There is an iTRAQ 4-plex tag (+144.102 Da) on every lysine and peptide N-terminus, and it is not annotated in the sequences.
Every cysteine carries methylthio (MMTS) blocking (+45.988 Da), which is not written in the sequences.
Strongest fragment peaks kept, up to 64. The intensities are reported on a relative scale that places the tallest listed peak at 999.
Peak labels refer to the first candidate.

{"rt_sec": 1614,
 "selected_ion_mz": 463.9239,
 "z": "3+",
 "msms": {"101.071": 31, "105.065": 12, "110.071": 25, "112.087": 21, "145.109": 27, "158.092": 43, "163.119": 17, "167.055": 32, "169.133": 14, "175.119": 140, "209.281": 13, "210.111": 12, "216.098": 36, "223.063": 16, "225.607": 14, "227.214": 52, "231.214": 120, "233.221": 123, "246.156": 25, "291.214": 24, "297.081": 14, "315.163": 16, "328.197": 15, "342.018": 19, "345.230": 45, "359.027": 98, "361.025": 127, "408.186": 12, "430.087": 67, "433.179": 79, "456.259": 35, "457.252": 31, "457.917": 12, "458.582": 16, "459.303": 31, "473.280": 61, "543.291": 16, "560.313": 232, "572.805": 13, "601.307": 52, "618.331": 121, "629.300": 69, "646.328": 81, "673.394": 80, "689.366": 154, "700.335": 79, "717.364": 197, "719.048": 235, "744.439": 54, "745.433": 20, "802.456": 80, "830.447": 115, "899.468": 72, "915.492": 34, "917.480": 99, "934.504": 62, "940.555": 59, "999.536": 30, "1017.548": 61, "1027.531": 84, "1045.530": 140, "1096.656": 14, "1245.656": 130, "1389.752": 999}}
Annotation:
- y1, 175.119
- y2, 246.156
- y4, 473.280
- y5, 560.313
- y6, 673.394
- y7, 744.439
- y9, 940.555
- y10, 1096.656
- b2(2+), 225.607
- b4, 646.328
- b5, 717.364
- b6, 830.447
- b7, 917.480
- b8, 1045.530
- b9(2+), 572.805
- y1-NH3, 158.092
- y3-NH3, 328.197
- y4-NH3, 456.259
- y5-NH3, 543.291
- b2-NH3, 433.179
- b4-NH3, 629.300
- b5-NH3, 700.335
- b7-H2O, 899.468
- b8-H2O, 1027.531
- a4, 618.331
- a5, 689.366
- a6, 802.456
- a8, 1017.548
- precursor-H2O(3+), 457.917
- precursor, 1389.752
- internal-SQV, 315.163
- immonium Q, 101.071
- immonium R-NH3, 112.087
- tag ion, 145.109
Sequence: CRPVALSQVAR (prob. 99%)
Formula: C55[13C]3H104N19[15N]O15S2
Theoretical neutral mass: 1388.7502 Da
Mass error: -0.3 ppm
Explained intensity: 69%
Bond coverage: 9 of 10
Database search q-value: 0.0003
Neutral mass: 1388.750 Da

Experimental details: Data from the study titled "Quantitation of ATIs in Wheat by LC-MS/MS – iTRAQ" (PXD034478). The study's record names Triticum aestivum and Triticum turgidum subsp. durum. Conditions of this sample: material: wholemeal flour (grain); extract: total extractable protein (50% 1-propanol, Tris-HCl, DTT), tryptic peptides; itraq mix: control cultivar (114, 116) and ATI-silenced line (115, 117). Cleaved with trypsin. Source instrument: Q Exactive HF.